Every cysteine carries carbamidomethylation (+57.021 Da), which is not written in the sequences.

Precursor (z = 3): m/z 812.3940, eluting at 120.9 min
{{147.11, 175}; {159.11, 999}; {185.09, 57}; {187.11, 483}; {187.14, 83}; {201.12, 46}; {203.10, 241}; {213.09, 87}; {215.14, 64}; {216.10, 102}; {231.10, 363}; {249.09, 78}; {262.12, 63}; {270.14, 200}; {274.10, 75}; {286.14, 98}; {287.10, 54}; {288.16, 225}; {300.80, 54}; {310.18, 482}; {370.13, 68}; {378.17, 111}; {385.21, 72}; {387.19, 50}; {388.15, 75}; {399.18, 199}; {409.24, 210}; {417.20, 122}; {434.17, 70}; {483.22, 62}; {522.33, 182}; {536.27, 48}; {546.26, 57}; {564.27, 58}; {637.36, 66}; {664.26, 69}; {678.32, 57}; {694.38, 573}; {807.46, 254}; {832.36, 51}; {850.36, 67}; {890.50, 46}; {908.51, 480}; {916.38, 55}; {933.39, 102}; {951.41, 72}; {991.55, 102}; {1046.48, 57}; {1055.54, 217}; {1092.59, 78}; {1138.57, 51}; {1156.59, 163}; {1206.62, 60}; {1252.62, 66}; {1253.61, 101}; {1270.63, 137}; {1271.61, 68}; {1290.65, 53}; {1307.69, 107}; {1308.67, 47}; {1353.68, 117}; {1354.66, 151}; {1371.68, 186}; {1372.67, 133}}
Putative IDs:
#1 SVTEFNGDTITNTM(ox)TLGDIVYK (prob. 99%)
Modified residues: oxidation on M14
Intensity explained: 90%
Cleavages seen: 18 of 21
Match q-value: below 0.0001
Protein match: Fatty acid-binding protein, liver (Fabp1, P02692)
Position in protein: 100-121
Measured neutral mass: 2434.160 Da
Peak labels:
{{147.11, 175} = y1+; {159.11, 999} = a2+; {185.09, 57} = unknown; {187.11, 483} = b2+; {187.14, 83} = internal TI-CO; {201.12, 46} = internal VT; {203.10, 241} = internal TE-CO; {213.09, 87} = internal TE-H2O; {215.14, 64} = internal TI; {216.10, 102} = internal TN; {231.10, 363} = internal TE; {249.09, 78} = internal TM(ox); {262.12, 63} = internal FN; {270.14, 200} = b3-H2O+; {274.10, 75} = internal GDT; {286.14, 98} = internal LGD; {287.10, 54} = internal NGD; {288.16, 225} = b3+; {300.80, 54} = unknown; {310.18, 482} = y2+; {370.13, 68} = unknown; {378.17, 111} = internal TEF; {385.21, 72} = internal GDIV; {387.19, 50} = internal GDTI; {388.15, 75} = internal NGDT; {399.18, 199} = b4-H2O+; {409.24, 210} = y3+; {417.20, 122} = b4+; {434.17, 70} = internal FNGD; {483.22, 62} = unknown; {522.33, 182} = y4+; {536.27, 48} = a5+; {546.26, 57} = b5-H2O+; {564.27, 58} = b5+; {637.36, 66} = y5+; {664.26, 69} = unknown; {678.32, 57} = unknown; {694.38, 573} = y6+; {807.46, 254} = y7+; {832.36, 51} = unknown; {850.36, 67} = b8+; {890.50, 46} = y8-H2O+; {908.51, 480} = y8+; {916.38, 55} = unknown; {933.39, 102} = b9-H2O+; {951.41, 72} = b9+; {991.55, 102} = y9-CH4SO+; {1046.48, 57} = b10-H2O+; {1055.54, 217} = y9+; {1092.59, 78} = y10-CH4SO+; {1138.57, 51} = unknown; {1156.59, 163} = y10+; {1206.62, 60} = unknown; {1252.62, 66} = y11-H2O+; {1253.61, 101} = y11-NH3+; {1270.63, 137} = y11+; {1271.61, 68} = unknown; {1290.65, 53} = unknown; {1307.69, 107} = y12-CH4SO+; {1308.67, 47} = unknown; {1353.68, 117} = y12-H2O+; {1354.66, 151} = y12-NH3+; {1371.68, 186} = y12+; {1372.67, 133} = unknown}

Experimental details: Derived from Rattus norvegicus. Sample conditions: strain: Sprague-Dawley; material: liver; treatment: disulfiram; dose: 100 mg/kg body weight; medium: standard diet; time: 12 weeks. Proteolytic enzyme: trypsin. Acquisition details: instrument Q Exactive, fragmentation HCD.